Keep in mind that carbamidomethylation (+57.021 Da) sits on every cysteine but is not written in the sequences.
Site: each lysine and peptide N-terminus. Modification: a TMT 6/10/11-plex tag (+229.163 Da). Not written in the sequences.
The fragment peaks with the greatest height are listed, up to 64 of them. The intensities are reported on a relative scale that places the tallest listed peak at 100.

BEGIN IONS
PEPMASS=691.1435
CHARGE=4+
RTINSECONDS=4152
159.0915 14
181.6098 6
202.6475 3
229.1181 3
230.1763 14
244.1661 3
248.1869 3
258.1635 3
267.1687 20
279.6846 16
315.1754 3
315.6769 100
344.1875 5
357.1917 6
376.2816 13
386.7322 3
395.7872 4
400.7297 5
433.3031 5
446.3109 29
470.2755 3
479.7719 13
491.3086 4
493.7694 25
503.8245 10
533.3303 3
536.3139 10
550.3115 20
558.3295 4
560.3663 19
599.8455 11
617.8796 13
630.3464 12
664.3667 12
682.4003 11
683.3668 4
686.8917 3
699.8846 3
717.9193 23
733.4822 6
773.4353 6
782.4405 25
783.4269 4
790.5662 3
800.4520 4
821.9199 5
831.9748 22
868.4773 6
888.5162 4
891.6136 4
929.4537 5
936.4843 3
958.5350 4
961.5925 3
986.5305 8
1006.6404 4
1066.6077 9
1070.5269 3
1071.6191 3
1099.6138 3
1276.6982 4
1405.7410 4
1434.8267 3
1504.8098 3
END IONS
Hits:
* REN[+0.9840]GLWIVEAEDIDTGKK (very high)
Elemental formula: C114[13C]12H204N27[15N]3O38
Calculated monoisotopic mass: 2760.5266 Da
Share of listed intensity explained: 74%
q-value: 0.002
Neutral mass: 2760.545 Da
Order not shown by the fragments: R1-E2, G16-K17
Annotation:
* 159.0915 = imm. W
* 229.1181 = int VE
* 258.1635 = b2++
* 315.6769 = b3++
* 344.1875 = b4++
* 357.1917 = int GLW
* 376.2816 = y1
* 395.7872 = y3++
* 400.7297 = b5++
* 446.3109 = y4++
* 493.7694 = b6++
* 503.8245 = y5++
* 550.3115 = b7++
* 560.3663 = y6++
* 599.8455 = b8++
* 617.8796 = y7++
* 630.3464 = b3
* 664.3667 = b9++
* 682.4003 = y8++
* 686.8917 = precursor-NH3++++
* 699.8846 = b10++
* 717.9193 = y9++
* 773.4353 = y10-H2O++
* 782.4405 = y10++
* 783.4269 = b5-NH3
* 790.5662 = y3
* 800.4520 = b5
* 821.9199 = b12++
* 831.9748 = y11++
* 888.5162 = y12++
* 891.6136 = y4
* 958.5350 = a6
* 986.5305 = b6
* 1006.6404 = y5
* 1066.6077 = y15++
* 1071.6191 = a7
* 1099.6138 = b7
* 1434.8267 = y9

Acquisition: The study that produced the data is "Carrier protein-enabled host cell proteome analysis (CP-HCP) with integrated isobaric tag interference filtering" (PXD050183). The origin of the sample is Escherichia coli. Recorded for this sample: strain: DH5-alpha; material: cell lysate digest; medium: LB broth. The protease used was trypsin. Setup: Orbitrap Fusion, HCD.